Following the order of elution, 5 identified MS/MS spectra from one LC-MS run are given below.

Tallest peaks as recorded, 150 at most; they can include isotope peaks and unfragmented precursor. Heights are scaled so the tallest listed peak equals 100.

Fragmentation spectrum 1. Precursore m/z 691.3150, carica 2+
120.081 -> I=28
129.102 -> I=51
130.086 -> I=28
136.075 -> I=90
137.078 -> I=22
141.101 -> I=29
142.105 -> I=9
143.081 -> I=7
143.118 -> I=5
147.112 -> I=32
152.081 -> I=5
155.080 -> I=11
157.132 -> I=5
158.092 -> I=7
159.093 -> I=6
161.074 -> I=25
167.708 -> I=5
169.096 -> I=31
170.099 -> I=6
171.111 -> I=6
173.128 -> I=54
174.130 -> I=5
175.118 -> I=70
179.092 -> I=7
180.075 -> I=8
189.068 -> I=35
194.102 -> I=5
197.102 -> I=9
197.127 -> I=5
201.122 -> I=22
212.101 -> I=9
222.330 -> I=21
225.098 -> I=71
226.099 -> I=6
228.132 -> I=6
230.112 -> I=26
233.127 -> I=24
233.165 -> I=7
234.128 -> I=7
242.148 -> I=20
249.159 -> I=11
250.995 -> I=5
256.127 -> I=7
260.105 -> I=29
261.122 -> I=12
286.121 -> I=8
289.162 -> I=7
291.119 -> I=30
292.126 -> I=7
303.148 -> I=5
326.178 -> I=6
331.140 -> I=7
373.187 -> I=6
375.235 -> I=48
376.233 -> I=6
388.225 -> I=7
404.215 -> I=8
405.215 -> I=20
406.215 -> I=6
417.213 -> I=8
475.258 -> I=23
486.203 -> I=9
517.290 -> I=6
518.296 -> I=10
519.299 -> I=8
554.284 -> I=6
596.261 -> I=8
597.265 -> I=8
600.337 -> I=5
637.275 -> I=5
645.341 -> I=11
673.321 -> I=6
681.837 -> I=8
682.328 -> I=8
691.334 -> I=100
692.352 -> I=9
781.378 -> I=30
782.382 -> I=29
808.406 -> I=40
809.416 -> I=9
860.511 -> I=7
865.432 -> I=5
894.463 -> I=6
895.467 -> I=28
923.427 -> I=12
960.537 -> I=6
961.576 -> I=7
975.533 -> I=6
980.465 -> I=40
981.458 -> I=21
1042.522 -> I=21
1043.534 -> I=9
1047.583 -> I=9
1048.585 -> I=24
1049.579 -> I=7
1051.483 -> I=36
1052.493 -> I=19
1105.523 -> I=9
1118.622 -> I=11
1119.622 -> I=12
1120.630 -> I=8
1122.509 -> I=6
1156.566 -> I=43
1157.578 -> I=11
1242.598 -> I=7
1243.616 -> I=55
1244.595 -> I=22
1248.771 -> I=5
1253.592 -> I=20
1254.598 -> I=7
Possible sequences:
1. GMAAAGN[Deamidated]YAWVNR (firm)
Explained intensity: 26%
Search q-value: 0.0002
Protein match: RNA-splicing ligase RtcB homolog (Rtcb, Q99LF4)
Interpreted peaks: imm. Y 136.075; imm. Y+i 137.078; y1-17 158.092; imm. W 159.093; a2 161.074; y1 175.118; b2 189.068; b3 260.105; y2 289.162; a4 303.148; b4 331.140; y3 388.225; y5 645.341; y6 808.406; y6+i 809.416; y7 923.427; y8 980.465; y9 1051.483; y9+i 1052.493; y10 1122.509

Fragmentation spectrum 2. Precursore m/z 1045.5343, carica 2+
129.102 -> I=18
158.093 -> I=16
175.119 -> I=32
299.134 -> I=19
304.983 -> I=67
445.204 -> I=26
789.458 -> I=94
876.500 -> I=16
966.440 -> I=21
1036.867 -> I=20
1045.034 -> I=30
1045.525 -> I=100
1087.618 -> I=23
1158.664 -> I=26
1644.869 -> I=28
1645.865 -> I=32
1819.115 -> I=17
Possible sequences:
1. KSNN[Deamidated]GTDVNAGQIPQLLYR selected as M+1 (good)
Explained intensity: 53%
Protein match: E3 ubiquitin-protein ligase MYCBP2 (Mycbp2, Q7TPH6)
Interpreted peaks: y1-17 158.093; y1 175.119; b4 445.204; y6 789.458; parent(2+) 1045.034; y9 1087.618; y10 1158.664; y15 1644.869; y15+i 1645.865

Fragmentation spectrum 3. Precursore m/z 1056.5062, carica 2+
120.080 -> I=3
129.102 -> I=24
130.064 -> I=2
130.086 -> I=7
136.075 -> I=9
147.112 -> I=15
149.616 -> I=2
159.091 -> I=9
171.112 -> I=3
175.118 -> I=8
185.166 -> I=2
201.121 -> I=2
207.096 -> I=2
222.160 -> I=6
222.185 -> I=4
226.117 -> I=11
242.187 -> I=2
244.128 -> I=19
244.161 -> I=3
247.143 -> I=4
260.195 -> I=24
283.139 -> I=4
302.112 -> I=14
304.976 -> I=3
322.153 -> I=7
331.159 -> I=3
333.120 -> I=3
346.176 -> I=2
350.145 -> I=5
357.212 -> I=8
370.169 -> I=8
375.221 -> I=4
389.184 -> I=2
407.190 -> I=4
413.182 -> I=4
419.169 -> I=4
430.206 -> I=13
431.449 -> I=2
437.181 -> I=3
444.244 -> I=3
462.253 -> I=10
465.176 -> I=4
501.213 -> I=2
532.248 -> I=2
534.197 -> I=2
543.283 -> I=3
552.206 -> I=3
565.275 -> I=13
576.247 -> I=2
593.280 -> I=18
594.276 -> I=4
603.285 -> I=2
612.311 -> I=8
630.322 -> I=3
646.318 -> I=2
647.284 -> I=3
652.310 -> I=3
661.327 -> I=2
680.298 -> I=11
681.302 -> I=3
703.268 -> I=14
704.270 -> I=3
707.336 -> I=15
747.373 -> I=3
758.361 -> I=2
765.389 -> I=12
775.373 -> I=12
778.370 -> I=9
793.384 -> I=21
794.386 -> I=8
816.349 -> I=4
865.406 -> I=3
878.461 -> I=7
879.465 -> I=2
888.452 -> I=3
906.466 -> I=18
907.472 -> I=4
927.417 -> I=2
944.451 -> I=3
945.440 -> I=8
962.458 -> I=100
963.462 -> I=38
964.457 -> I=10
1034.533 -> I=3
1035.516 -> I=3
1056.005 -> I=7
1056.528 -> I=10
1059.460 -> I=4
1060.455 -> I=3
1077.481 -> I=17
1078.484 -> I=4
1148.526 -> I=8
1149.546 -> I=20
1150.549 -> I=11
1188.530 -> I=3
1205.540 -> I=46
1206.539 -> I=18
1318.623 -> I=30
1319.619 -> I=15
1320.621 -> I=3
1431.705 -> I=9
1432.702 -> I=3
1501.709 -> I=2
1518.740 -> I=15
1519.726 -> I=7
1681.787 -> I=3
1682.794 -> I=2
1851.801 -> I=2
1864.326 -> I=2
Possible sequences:
1. KDWYSILGADPSANMSDLK selected as M+1 (firm)
Explained intensity: 77%
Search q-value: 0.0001
Protein match: DnaJ homolog subfamily C member 24 (Dnajc24, Q91ZF0)
Interpreted peaks: y1-18 129.102; y1-17 130.086; imm. Y 136.075; y1 147.112; imm. W 159.091; int(LG) 171.112; int(SI) 201.121; b2-18 226.117; y2-18 242.187; b2 244.128; y2 260.195; int(DW) 302.112; int(WY-28) 322.153; int(NMS) 333.120; int(WY) 350.145; y3-18 357.212; int(PSAN) 370.169; y3 375.221; b3-17 413.182; int(WYS-18) 419.169; b3 430.206; int(WYS) 437.181; y4-18 444.244; y4 462.253; int(DWY) 465.176; int(PSANM) 501.213; int(DWYS) 552.206; b4-17 576.247; b5 680.298; b5+i 681.302; y6 707.336; a6 765.389; b6-18 775.373; y7 778.370; b6 793.384; b6+i 794.386; y8 865.406; b7-18 888.452; b7 906.466; b7+i 907.472; y9-18 944.451; y9-17 945.440; y9 962.458; y9+i 963.462; b9 1034.533; parent(2+) 1056.005; y10-18 1059.460; y10-18+i 1060.455; y10 1077.481; y10+i 1078.484; y11 1148.526; b10 1149.546; b10+i 1150.549; y12-17 1188.530; y12 1205.540; y12+i 1206.539; y13 1318.623; y13+i 1319.619; y13+2i 1320.621; y14 1431.705; y14+i 1432.702; b14-17 1501.709; y16 1681.787; y16+i 1682.794; b17 1851.801

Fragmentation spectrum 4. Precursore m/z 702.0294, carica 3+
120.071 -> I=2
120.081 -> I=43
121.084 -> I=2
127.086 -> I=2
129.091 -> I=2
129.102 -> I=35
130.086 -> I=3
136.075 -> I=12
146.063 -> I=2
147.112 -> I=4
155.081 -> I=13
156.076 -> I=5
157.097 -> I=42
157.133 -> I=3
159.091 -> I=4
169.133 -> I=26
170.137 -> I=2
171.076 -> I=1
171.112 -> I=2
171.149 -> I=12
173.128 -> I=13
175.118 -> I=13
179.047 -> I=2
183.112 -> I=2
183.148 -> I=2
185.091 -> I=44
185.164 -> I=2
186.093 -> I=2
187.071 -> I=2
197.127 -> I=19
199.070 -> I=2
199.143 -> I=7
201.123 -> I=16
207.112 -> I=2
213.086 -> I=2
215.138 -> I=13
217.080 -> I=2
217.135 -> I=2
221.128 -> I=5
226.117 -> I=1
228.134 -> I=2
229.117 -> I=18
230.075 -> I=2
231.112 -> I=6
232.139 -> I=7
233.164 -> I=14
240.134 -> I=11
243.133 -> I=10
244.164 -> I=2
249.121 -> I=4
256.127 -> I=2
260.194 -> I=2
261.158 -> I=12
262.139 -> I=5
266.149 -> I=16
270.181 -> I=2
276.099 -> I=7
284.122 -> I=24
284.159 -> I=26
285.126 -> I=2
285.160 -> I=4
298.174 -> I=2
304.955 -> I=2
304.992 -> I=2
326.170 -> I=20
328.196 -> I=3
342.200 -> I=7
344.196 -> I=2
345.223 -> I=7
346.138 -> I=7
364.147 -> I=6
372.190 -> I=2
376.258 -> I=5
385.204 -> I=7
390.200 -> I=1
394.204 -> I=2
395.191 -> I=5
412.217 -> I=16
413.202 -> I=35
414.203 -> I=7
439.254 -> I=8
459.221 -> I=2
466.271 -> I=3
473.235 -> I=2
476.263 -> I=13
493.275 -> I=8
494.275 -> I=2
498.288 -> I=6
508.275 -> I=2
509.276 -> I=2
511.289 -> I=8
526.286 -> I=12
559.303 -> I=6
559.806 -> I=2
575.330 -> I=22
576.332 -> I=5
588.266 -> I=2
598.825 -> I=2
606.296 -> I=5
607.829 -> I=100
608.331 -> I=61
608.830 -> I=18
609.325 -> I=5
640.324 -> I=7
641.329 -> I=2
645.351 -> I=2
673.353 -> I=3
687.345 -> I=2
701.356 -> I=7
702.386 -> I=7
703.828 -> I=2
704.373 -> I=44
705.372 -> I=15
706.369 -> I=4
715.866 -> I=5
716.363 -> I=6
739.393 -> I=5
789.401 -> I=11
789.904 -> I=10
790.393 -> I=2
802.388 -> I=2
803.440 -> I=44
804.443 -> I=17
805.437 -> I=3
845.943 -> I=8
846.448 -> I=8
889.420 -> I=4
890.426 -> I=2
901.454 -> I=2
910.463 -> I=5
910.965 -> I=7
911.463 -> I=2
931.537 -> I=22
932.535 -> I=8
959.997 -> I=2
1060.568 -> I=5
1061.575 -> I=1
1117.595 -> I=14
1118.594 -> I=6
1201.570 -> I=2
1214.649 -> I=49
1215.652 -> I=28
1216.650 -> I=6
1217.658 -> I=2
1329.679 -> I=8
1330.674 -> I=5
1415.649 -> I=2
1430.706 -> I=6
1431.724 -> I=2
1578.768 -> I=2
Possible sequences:
1. SPVELFTDPGEKVEVMLGR selected as M+1 (firm)
Explained intensity: 82%
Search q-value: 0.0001
Protein match: RIKEN cDNA 1700013H16 gene (1700013H16Rik, Q9DAC5)
Interpreted peaks: imm. F 120.081; imm. F+i 121.084; int(PG-28) 127.086; int(PG) 155.081; a2 157.097; int(PV-28) 169.133; int(PV-28)+i 170.137; int(LG) 171.112; y1 175.118; b2 185.091; b2+i 186.093; int(GE) 187.071; int(PV) 197.127; int(TD-18) 199.070; int(VE-28) 201.123; int(DP) 213.086; int(EL-28) 215.138; int(TD) 217.080; int(FT-28) 221.128; int(VE) 229.117; int(FT-18) 231.112; y2 232.139; int(LF-28) 233.164; int(EL) 243.133; int(FT) 249.121; int(LF) 261.158; b3-18 266.149; int(PGE) 284.122; b3 284.159; int(PGE)+i 285.126; b3+i 285.160; int(PVE) 326.170; y3-17 328.196; int(VEL) 342.200; int(VML) 344.196; y3 345.223; int(FTD-18) 346.138; int(FTD) 364.147; int(ELF-18) 372.190; a4 385.204; int(ELF) 390.200; b4-18 395.191; int(PGEK) 412.217; b4 413.202; b4+i 414.203; int(PVEL) 439.254; y8(2+) 466.271; y4 476.263; a5 498.288; b5-18 508.275; b5-18+i 509.276; b5 526.286; y10(2+) 559.303; y10(2+)+i 559.806; y5 575.330; y5+i 576.332; y11-18(2+) 598.825; y11(2+) 607.829; y11(2+)+i 608.331; y11(2+)+2i 608.830; int(PGEKVE) 640.324; int(PGEKVE)+i 641.329; b6 673.353; y6-17 687.345; y6 704.373; y6+i 705.372; y6+2i 706.369; y13(2+) 715.866; y13(2+)+i 716.363; y14(2+) 789.401; y14(2+)+i 789.904; y7 803.440; y7+i 804.443; y15(2+) 845.943; y15(2+)+i 846.448; b8 889.420; b8+i 890.426; y16-18(2+) 901.454; y16(2+) 910.463; y16(2+)+i 910.965; y16(2+)+2i 911.463; y8 931.537; y8+i 932.535; y17(2+) 959.997; y9 1060.568; y9+i 1061.575; y10 1117.595; y10+i 1118.594; y11 1214.649; y11+i 1215.652; y11+2i 1216.650; y11+3i 1217.658; y12 1329.679; y12+i 1330.674

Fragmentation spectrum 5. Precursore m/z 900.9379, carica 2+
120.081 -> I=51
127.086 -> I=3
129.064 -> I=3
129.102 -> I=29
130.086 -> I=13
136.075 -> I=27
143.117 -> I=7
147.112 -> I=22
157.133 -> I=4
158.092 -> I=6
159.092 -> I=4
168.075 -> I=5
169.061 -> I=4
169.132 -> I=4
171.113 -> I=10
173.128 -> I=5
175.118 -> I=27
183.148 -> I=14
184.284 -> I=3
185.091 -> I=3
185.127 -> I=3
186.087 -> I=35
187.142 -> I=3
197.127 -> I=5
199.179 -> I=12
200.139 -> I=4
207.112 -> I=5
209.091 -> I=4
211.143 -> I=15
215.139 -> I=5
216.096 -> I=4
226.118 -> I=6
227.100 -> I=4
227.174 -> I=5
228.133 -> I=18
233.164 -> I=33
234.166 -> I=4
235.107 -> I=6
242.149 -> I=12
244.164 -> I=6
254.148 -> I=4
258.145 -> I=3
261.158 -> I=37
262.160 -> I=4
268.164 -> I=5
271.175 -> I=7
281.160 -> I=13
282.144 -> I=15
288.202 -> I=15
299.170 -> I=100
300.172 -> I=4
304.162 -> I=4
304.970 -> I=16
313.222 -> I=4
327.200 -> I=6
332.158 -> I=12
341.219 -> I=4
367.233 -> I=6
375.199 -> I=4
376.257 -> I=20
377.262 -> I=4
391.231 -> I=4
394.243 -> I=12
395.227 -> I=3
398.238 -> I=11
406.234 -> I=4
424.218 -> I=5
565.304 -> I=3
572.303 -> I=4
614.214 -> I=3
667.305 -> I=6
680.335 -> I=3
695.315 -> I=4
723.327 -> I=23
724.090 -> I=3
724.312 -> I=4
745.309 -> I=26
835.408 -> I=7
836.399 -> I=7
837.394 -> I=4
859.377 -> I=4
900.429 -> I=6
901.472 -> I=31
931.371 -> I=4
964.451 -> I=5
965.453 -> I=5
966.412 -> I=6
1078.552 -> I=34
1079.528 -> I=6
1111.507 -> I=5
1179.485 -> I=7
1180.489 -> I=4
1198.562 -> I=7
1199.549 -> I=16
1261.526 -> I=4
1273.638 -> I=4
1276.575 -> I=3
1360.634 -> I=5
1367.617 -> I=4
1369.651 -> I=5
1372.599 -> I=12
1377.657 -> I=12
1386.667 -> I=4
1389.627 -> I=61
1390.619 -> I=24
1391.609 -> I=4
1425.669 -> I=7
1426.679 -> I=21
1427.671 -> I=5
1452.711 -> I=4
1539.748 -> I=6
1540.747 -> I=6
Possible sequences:
1. QGLLPLTFADPSDYNK with a sodium ion in place of a proton (+21.982 Da) (unlocalised) (good)
Protein match: Aconitate hydratase, mitochondrial (Aco2, Q99KI0)
Interpreted peaks: imm. F 120.081; y1-18 129.102; y1-17 130.086; imm. Y 136.075; int(GL-28) 143.117; y1 147.112; a2 158.092; b2-18 168.075; b2-17 169.061; int(GL) 171.113; int(LP-28) 183.148; int(PS) 185.091; b2 186.087; int(LT-28) 187.142; int(LT-18) 197.127; int(LL-28) 199.179; int(LP) 211.143; int(LT) 215.139; int(LL) 227.174; y2 261.158; y2+i 262.160; a3 271.175; b3-18 281.160; b3-17 282.144; b3 299.170; b3+i 300.172; b4-18 394.243; b4-17 395.227; y3 424.218; int(PLTFAD[Cation:Na]) 667.305; y12(2+) 695.315; y6 723.327; y8 931.371; b10 1078.552; y10 1179.485; y10+i 1180.489; b13-17 1360.634; y12-17 1372.599; b13 1377.657; y12 1389.627; y12+i 1390.619

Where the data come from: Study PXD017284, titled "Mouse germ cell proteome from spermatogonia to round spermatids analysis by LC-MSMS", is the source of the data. Sample origin: Mus musculus. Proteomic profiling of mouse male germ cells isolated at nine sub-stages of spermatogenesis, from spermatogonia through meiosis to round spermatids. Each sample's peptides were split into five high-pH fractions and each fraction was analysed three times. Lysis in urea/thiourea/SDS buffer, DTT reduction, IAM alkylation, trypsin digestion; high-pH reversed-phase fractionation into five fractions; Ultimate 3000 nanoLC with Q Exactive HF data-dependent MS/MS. Experimental condition: material: male germ cells; fraction: fraction 3. The protease here was trypsin. Tandem mass spectra were obtained on Q Exactive HF by means of HCD fragmentation.